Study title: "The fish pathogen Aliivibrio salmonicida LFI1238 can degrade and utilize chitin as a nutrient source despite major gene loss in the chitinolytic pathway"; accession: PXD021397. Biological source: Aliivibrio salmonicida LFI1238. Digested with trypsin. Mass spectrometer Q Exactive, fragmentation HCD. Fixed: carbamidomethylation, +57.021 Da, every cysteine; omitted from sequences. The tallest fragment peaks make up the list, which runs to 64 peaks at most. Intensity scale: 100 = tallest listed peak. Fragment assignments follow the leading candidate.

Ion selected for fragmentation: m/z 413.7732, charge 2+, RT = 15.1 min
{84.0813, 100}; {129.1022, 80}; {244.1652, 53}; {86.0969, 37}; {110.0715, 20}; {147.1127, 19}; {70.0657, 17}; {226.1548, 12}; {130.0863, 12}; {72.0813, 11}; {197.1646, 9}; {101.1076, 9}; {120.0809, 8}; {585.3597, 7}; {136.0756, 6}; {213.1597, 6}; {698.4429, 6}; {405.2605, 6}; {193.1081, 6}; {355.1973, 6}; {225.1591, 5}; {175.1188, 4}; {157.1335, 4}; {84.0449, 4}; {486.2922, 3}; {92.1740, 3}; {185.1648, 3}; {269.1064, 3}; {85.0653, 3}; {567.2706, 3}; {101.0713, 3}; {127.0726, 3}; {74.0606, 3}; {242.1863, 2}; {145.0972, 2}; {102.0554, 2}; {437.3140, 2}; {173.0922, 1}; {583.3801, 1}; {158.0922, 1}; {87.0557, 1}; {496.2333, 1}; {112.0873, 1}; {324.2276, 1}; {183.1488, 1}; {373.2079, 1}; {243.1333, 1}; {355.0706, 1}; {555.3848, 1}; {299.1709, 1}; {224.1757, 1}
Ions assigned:
- 147.1127: y1
- 244.1652: y2
- 373.2079: y3
- 486.2922: y4
- 585.3597: y5
- 698.4429: y6
- 242.1863: b2
- 583.3801: b5
- 129.1022: y1-H2O
- 130.0863: y1-NH3
- 226.1548: y2-H2O
- 355.1973: y3-H2O
- 224.1757: b2-H2O
- 225.1591: b2-NH3
- 324.2276: b3-NH3
- 437.3140: b4-NH3
- 101.1076: a1
- 555.3848: a5
- 405.2605: prec-NH3++
- 70.0657: imm P
- 72.0813: imm V
- 84.0449: imm E-H2O
- 84.0813: imm K-NH3
- 86.0969: imm L/I
- 102.0554: imm E
Candidate peptides:
1. KLVLEPK	confident, 99%
Modifications: none | Mass error: -0.7 ppm | Intensity explained: 80% | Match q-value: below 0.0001 | Protein: Formyltetrahydrofolate deformylase (purU, B6EI15) | Protein's organism: Aliivibrio salmonicida | Residues whose order the peaks leave open: none